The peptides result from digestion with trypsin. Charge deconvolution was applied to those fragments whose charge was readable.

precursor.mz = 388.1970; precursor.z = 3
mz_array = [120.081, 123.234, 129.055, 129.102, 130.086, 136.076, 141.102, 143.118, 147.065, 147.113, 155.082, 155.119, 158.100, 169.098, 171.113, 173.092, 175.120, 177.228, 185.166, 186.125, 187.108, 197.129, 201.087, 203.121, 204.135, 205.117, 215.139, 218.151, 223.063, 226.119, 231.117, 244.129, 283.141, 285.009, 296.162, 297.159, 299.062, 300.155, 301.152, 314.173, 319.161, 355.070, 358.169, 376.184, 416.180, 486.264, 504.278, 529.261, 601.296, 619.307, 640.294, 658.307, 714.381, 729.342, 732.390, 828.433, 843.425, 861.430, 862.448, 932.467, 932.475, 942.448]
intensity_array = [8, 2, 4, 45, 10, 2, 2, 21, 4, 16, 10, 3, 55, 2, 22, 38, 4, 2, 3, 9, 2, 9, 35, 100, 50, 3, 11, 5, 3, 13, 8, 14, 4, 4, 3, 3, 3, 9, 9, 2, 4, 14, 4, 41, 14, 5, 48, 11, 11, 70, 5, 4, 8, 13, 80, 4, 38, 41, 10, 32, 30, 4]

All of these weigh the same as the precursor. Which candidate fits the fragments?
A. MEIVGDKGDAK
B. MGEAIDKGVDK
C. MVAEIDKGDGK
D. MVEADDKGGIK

Answer: C
Matched ions (b and y): 2 for A, 1 for B, 10 for C and 4 for D.

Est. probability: 99%
Peak assignments: 203.121 -> a2 | 732.390 -> y7 | 619.307 -> y6 | 204.135 -> y2 | 504.278 -> y5 | 129.102 -> y1-H2O | 376.184 -> y4 | 861.430 -> y8 | 843.425 -> y8-H2O | 173.092 -> internal AE-CO | 201.087 -> internal AE | 932.467 -> y9 | 171.113 -> internal VA | 143.118 -> internal VA-CO | 147.113 -> y1 | 244.129 -> y5-NH3(2+) | 416.180 -> internal DKGD | 601.296 -> y6-H2O | 130.086 -> y1-NH3 | 301.152 -> y3-H2O | 300.155 -> internal VAE | 186.125 -> y2-H2O | 231.117 -> b2 | 714.381 -> y7-H2O | 486.264 -> y5-H2O | 319.161 -> y3 | 358.169 -> y4-H2O | 296.162 -> internal AEI-H2O | 187.108 -> y2-NH3 | 314.173 -> internal AEI